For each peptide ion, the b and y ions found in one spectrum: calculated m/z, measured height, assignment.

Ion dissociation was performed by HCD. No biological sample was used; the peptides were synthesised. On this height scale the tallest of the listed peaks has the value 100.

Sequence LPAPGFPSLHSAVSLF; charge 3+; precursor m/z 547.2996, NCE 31
166.086 | 100 y1+
211.144 | 21 b2+
279.170 | 11 y2+
282.181 | 22 b3+
509.279 | 10 b10++
552.795 | 12 b11++
583.324 | 6 b6+
588.314 | 24 b12++
637.848 | 12 b13++
681.364 | 9 b14++
1175.621 | 3 b12+

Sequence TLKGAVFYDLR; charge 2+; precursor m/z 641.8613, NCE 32
175.119 | 8 y1+
215.139 | 8 b2+
288.203 | 80 y2+
343.234 | 2 b3+
400.255 | 6 b4+
403.230 | 3 y3+
471.293 | 6 b5+
534.795 | 51 y9++
566.293 | 6 y4+
570.361 | 5 b6+
591.338 | 3 y10++
713.362 | 24 y5+
717.429 | 1 b7+
812.430 | 18 y6+
880.493 | 1 b8+
883.467 | 16 y7+
940.489 | 100 y8+
995.520 | 5 b9+
1068.584 | 30 y9+

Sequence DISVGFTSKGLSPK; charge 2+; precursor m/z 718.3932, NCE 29
147.113 | 27 y1+
229.118 | 59 b2+
244.166 | 37 y2+
316.150 | 45 b3+
331.198 | 18 y3+
472.240 | 9 b5+
482.777 | 6 y9++
501.303 | 10 y5+
511.287 | 29 y10++
560.822 | 31 y11++
604.338 | 100 y12++
619.309 | 14 b6+
660.880 | 16 y13++
716.430 | 17 y7+
817.478 | 30 y8+
964.546 | 31 y9+
1021.568 | 95 y10+
1120.636 | 23 y11+
1192.621 | 12 b12+
1207.668 | 25 y12+